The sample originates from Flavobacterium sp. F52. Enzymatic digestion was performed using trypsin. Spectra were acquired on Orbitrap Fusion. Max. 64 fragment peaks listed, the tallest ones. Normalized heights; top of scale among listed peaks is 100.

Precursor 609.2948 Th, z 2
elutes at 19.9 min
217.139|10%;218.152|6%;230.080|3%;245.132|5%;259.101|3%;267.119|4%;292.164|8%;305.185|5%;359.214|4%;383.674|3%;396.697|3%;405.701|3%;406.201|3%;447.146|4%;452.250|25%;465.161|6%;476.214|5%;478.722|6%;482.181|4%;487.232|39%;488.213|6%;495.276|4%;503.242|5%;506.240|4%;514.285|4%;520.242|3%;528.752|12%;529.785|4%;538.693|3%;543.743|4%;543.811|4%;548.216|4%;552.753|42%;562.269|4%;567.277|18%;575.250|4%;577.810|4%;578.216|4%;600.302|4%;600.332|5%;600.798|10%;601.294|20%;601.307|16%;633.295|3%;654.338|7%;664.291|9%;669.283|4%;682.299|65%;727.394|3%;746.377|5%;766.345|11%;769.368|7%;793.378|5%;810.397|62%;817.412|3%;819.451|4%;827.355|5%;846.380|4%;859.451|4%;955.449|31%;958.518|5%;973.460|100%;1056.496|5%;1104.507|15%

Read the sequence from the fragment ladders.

A neutral mass of 1216.575 Da follows from the precursor at m/z 609.2948 with charge 2+.

Reading from the C-terminal end, the y series starts at water plus a proton (19.018):
y2 218.152: +199.134 = a gap that could be A + K
y3 305.185: +87.033 = S
y4 452.250: +147.065 = F
y5 567.277: +115.027 = D
y6 682.299: +115.022 = D
y7 810.397: +128.098 = K
y8 973.460: +163.063 = Y
y9 1104.507: +131.047 = M
From the final y ion to the full peptide (MH+): 113.08 = L/I

The b series goes from the N-terminus, and its starting value is a proton (1.007):
b2 245.132: +244.125 = a gap that could be F + P, or L/I + M
b 766.345: +521.213 = an unresolved gap

Together the steps give LMYKDDFS(199.134 Da), with each open stretch written as its mass. I and L are not distinguished.

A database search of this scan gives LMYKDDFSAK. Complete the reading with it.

199.134: AK, 199.132 by calculation
Whole peptide: calculated 1216.580 Da, measured 1216.575.

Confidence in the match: 99%
Fragment assignments:
217.139 → a2
218.152 → y2
245.132 → b2
292.164 → internal YK
305.185 → y3
383.674 → b6^2
396.697 → y7-H2O^2
405.701 → y7^2
452.250 → y4
465.161 → internal DDFS
478.722 → y8-NH3^2
487.232 → y8^2
543.743 → y9-H2O^2
552.753 → y9^2
567.277 → y5
600.302 → prec-H2O^2
633.295 → b5-H2O
664.291 → y6-H2O
682.299 → y6
766.345 → b6
793.378 → y7-NH3
810.397 → y7
955.449 → y8-H2O
973.460 → y8
1104.507 → y9